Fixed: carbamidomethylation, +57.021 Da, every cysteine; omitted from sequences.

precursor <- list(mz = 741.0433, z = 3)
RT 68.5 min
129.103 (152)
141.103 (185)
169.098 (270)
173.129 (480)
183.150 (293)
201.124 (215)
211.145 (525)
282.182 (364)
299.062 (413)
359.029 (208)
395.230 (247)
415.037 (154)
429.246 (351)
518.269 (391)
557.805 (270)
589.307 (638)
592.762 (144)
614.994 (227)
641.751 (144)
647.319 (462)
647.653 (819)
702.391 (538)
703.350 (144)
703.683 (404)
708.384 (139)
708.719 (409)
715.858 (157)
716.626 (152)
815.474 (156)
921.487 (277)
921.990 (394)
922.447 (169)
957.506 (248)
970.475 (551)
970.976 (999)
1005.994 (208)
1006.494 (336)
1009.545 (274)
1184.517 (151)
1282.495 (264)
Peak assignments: 429.246 = y4 | 1009.545 = y11 | 970.475 = y19^2 | 647.319 = y19^3 | 1005.994 = y20^2 +A | 703.350 = y21^3 +P | 211.145 = b2 +LP | 282.182 = b3 +A | 129.103 = y1-H2O | 921.487 = y19-H3PO4^2 | 557.805 = b11-H3PO4^2 | 183.150 = a2 | 708.384 = p-H3PO4^3 | 647.653 = y19^3 M+1 | 921.990 = y19-H3PO4^2 M+1 | 970.976 = y19^2 M+1 | 1006.494 = y20^2 M+1
Sequences that fit: {"LPAPVAQRPDS(ph)PGGGLQAPGQK": 0.60, "something unlisted": 0.40}
Measured neutral mass: 2220.108 Da

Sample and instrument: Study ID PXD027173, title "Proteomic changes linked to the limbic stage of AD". Taxonomy: Homo sapiens. Recorded for this sample: material: brain tissue, entorhinal cortex; clinical group: Alzheimer's disease (Braak stage III-IV); extract: Fe(III)-IMAC phosphopeptide enrichment. Cleavage enzyme: trypsin. Recorded with HCD fragmentation (instrument: Q Exactive HF).